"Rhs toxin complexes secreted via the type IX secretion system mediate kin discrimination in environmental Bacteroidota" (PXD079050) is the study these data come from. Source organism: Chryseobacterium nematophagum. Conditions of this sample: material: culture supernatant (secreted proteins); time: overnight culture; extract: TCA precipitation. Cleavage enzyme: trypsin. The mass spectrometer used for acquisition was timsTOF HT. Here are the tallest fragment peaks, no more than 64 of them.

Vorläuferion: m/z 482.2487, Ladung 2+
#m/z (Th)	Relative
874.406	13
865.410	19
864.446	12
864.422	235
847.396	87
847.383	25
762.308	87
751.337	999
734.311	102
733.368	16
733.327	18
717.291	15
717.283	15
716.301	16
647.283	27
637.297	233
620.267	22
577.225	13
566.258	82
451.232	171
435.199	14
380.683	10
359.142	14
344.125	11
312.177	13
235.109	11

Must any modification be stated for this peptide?
No.

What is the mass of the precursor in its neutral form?
Computed: 962.483 Da. Method: (m/z − 1.00728) × 2.

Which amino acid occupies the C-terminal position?
Arginine, R.

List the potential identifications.
1. VLNADFER, confident

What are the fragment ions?
451.23	y3
566.26	y4
620.27	y5-NH3
637.30	y5
733.33	y6-H2O
734.31	y6-NH3
751.34	y6
847.40	y7-NH3
864.42	y7

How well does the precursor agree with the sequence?
A theoretical m/z of 482.2483 puts the error at +0.7 ppm.